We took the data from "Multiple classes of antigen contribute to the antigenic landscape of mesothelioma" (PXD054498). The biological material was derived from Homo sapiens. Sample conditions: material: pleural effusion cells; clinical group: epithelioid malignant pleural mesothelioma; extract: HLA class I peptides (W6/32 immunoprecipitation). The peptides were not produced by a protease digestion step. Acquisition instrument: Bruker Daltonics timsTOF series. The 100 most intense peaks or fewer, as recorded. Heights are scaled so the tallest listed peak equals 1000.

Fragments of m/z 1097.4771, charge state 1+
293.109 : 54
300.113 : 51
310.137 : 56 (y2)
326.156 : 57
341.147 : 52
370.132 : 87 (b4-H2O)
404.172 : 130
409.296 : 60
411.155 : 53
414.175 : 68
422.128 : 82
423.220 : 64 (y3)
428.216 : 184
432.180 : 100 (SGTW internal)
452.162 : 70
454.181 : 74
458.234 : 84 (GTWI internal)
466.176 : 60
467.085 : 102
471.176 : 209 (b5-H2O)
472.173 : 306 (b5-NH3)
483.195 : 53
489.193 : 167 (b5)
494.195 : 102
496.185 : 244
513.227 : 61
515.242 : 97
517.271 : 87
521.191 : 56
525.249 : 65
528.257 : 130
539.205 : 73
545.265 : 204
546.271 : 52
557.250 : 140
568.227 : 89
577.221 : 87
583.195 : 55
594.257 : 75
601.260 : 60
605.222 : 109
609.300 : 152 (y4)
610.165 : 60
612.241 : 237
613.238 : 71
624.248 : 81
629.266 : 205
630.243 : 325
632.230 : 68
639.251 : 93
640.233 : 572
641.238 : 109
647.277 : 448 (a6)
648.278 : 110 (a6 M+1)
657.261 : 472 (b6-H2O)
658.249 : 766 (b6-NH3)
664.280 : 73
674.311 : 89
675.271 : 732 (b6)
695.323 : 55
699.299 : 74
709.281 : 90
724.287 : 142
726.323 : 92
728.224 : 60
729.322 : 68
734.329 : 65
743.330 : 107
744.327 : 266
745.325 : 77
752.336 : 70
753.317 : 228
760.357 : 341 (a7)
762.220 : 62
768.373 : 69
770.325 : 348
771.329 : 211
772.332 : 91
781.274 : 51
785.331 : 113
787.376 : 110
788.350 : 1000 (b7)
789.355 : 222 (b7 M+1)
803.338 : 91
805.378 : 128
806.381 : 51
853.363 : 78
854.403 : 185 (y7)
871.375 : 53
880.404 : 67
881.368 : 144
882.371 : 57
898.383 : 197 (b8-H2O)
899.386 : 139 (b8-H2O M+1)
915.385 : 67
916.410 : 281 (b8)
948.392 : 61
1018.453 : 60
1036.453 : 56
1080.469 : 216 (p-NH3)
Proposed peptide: NESGTWIQY
Probability: 99%
Modified residues: none
Chemical formula: C49H68N12O17
Mass error: -11.6 ppm
Explained intensity: 43%
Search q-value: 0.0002
Protein: Zinc finger CCCH-type antiviral protein 1 (ZC3HAV1, Q7Z2W4)
Organism: Homo sapiens